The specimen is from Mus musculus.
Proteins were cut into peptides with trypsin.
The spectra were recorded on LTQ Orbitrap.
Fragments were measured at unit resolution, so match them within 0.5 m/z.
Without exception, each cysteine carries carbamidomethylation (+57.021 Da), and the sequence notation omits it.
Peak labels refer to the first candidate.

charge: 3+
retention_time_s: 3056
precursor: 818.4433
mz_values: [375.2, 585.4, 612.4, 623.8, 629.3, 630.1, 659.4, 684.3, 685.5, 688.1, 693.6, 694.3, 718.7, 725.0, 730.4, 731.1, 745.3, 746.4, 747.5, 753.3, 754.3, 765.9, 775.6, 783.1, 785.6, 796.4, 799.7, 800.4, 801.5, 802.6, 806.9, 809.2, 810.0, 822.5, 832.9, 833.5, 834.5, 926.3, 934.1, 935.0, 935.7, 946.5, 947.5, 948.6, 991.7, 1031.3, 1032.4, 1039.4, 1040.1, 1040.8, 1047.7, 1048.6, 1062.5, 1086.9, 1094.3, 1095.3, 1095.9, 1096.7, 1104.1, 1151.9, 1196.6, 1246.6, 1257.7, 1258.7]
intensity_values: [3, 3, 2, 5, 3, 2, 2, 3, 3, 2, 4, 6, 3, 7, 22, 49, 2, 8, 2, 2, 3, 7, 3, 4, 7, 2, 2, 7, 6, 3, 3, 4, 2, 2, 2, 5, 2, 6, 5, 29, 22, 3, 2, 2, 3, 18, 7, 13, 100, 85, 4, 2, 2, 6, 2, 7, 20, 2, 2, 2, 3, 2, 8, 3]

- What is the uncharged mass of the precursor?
  2452.308 Da; that is (m/z − 1.00728) times 3.

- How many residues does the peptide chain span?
  It has 21 residues.

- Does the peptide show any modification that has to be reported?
  Yes. To be listed: a heavy SILAC label on K10 and a heavy SILAC label on K21.

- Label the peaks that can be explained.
  y_5+ 659.4
y_6+ 746.4
y_7+ 833.5
y_8+ 946.5
y_9+ 1047.7
y_11+ 1257.7
y_16++ 935.0
y_17++ 991.7
y_18++ 1040.1
b_3+ 375.2
b_5+ 585.4
b_9+ 1062.5
b_19++ 1094.3
y_18-H2O++ 1031.3
y_6+ iso1 747.5
y_7+ iso1 834.5
y_8+ iso1 947.5
y_9+ iso1 1048.6
y_11+ iso1 1258.7

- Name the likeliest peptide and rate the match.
  VFQPLPHENK(+6)PLTLSSYQTNK(+6)
Chance of being right: 99%

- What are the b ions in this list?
  b3, b5, b9 and b19.